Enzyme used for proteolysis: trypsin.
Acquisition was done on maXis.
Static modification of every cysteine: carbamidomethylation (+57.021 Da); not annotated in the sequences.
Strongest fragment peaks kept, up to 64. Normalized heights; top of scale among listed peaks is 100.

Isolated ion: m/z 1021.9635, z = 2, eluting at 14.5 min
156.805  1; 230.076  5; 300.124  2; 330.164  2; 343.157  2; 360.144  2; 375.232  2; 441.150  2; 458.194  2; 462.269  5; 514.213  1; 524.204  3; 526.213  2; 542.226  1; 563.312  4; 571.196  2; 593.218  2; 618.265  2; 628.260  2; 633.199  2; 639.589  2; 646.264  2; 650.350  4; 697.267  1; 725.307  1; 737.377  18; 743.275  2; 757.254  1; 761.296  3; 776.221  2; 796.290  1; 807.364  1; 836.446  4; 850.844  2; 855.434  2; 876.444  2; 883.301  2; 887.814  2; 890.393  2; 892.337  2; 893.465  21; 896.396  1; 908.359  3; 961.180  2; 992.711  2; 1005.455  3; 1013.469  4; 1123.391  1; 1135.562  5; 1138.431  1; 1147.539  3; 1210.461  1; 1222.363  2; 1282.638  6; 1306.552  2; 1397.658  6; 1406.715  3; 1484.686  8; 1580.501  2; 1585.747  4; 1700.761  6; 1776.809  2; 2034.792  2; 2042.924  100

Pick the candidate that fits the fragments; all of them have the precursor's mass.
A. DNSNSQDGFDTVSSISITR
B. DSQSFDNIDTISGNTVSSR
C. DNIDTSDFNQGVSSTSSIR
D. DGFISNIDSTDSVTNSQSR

C fits best.

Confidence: near certain
Annotation: b2+ at 230.076, IDT internal at 330.164, b3+ at 343.157, y3+ at 375.232, b4+ at 458.194, y4+ at 462.269, y5+ at 563.312, b6-H2O+ at 628.260, b6+ at 646.264, y6+ at 650.350, y7+ at 737.377, b7-H2O+ at 743.275, b7+ at 761.296, y8+ at 836.446, y9-NH3+ at 876.444, y9+ at 893.465, b8+ at 908.359, y11+ at 1135.562, y12+ at 1282.638, b12+ at 1306.552, y13+ at 1397.658, y14+ at 1484.686, y15+ at 1585.747, y16+ at 1700.761, precursor+ at 2042.924